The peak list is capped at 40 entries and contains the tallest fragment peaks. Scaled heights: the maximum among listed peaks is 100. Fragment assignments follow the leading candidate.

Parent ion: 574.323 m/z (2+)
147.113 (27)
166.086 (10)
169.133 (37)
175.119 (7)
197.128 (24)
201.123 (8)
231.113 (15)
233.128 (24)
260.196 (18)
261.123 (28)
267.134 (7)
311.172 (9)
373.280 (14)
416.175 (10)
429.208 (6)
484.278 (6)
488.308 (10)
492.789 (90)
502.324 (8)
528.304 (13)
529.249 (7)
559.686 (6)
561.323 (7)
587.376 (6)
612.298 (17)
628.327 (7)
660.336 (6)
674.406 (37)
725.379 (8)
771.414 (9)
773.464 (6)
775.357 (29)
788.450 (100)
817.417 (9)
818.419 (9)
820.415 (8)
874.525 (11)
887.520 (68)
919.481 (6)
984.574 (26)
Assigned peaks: [(788.45, "y7"), (492.79, "y9^2"), (887.52, "y8"), (674.41, "y6"), (169.13, "internal PV-CO"), (775.36, "b7"), (261.12, "b2"), (147.11, "y1"), (984.57, "y9"), (233.13, "a2"), (197.13, "internal PV"), (260.20, "y2"), (612.30, "internal PVNSVN[Deamidated]"), (373.28, "y3"), (488.31, "y4"), (416.18, "internal NSVN[Deamidated]"), (311.17, "internal PVN"), (660.34, "b6"), (484.28, "y9-NH3^2"), (587.38, "y5")]
Best hit: YPVNSVN[Deamidated]ILK
Estimated confidence: 0.99
Modifications: deamidation on N7; Molecular formula: C53H86N12O16; Calculated mass: 1146.6285 Da; Bond coverage: 9 of 9; Protein: T-complex protein 1 subunit alpha (TCP1, P17987); Protein positions: 190-199; Species: Homo sapiens; Measured neutral mass: 1146.631 Da

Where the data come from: Sample from Homo sapiens. Recorded for this sample: strain: NB4; material: cells; medium: RPMI-1640; method: label-free nanoLC-MS/MS, Q Exactive, Top10 HCD. Digest: trypsin. Fragmentation = HCD.